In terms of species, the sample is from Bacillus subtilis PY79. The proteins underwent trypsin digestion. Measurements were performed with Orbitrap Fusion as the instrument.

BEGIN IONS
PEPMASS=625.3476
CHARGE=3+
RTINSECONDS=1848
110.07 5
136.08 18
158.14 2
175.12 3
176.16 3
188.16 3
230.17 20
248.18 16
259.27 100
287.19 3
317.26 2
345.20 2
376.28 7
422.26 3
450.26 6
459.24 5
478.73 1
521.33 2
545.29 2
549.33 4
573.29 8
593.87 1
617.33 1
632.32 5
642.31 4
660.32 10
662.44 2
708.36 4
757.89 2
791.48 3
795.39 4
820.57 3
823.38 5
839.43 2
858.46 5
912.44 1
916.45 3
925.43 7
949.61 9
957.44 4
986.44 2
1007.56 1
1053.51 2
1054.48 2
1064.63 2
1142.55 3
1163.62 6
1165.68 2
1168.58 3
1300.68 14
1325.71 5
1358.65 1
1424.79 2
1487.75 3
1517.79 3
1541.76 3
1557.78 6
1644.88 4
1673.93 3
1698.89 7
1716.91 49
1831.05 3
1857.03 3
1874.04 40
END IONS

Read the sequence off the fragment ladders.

Precursor m/z 625.3476, charge 3+, neutral mass 1873.021 Da.

y series from the C-terminal end, starting value H2O + H+ (19.018):
y1 376.28: +357.26 = K(+229.16)
y3 820.57: +444.29 = tentatively K(+229.16) + S, order unknown
y4 949.61: +129.04 = E
y5 1064.63: +115.02 = D
y6 1165.68: +101.05 = T
y7 1325.71: +160.03 = C(+57.02)
y8 1424.79: +99.08 = V
Step from the final y ion to the whole peptide (MH+): 449.24 = tentatively G + Y, after taking off the terminal +229.16, order unknown

The b-ion series, read from the N-terminus, with a start of 1.007 (one proton):
b1 287.19: +286.18 = G with the terminal +229.16
b2 450.26: +163.07 = Y
b3 549.33: +99.07 = V
b(n) 925.43: +376.10 = a stretch of undetermined residues
b(n) 1054.48: +129.05 = E
Difference between MH+ less water and the last b ion: 801.54 = a stretch of undetermined residues

Reading, N- to C-terminus: [TMT6plex]-GYVC[Carbamidomethyl]TDE[444.29]K[TMT6plex] (unresolved stretches are given as masses).

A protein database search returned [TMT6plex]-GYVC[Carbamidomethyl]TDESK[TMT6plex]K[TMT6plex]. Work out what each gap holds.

SK[TMT6plex] weighs 444.290, for the gap of 444.29.
Total: 1873.022 Da calculated, 1873.021 Da from the precursor.

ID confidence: 99%
Peak annotations:
y1 376.28
y3 820.57
y4 949.61
y5 1064.63
y6 1165.68
y7 1325.71
y8 1424.79
b1 287.19
b2 450.26
b3 549.33
b6 925.43
b7 1054.48
a2 422.26
a3 521.33
p 1874.04
imm(Y) 136.08
cleaved tag 230.17